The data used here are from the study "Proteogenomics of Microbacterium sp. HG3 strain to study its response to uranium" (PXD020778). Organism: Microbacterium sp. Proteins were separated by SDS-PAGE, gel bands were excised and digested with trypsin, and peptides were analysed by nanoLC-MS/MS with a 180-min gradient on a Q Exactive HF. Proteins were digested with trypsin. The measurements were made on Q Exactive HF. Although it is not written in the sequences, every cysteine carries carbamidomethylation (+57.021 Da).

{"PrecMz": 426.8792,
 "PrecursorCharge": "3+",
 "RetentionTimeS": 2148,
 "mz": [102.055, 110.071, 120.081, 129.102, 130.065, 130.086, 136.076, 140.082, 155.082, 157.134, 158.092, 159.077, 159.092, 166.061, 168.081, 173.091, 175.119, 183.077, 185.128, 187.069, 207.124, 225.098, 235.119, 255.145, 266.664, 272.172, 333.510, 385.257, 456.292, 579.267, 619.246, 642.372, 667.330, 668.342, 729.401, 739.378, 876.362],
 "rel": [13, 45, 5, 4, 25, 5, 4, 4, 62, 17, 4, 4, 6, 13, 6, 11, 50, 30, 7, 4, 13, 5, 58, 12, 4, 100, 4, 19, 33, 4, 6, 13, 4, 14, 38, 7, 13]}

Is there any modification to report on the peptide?
Negative.

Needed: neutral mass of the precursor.
It comes to 1277.616 Da, via (m/z − 1.00728) × 3.

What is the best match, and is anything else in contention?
{"EADPHSWAIPR": "very strong"}

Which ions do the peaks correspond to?
102.055 = a1+; 110.071 = H immonium; 157.134 = int. AI-CO; 158.092 = y1-NH3+; 159.077 = int. AD-CO; 159.092 = W immonium; 173.091 = a2+; 175.119 = y1+; 183.077 = b2-H2O+; 185.128 = int. AI; 187.069 = int. AD; 207.124 = int. PH-CO; 225.098 = int. HS; 235.119 = int. PH; 255.145 = y2-NH3+; 272.172 = y2+; 385.257 = y3+; 456.292 = y4+; 579.267 = int. PHSWA; 619.246 = b6-H2O+; 642.372 = y5+; 729.401 = y6+; 876.362 = b8-H2O+

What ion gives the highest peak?
At m/z 272.172: y2+, corresponding to the last 2 residues (PR), charge 1+.

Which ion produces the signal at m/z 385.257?
mz=385.257; ion=y3+; description=the last 3 residues (IPR), charge 1+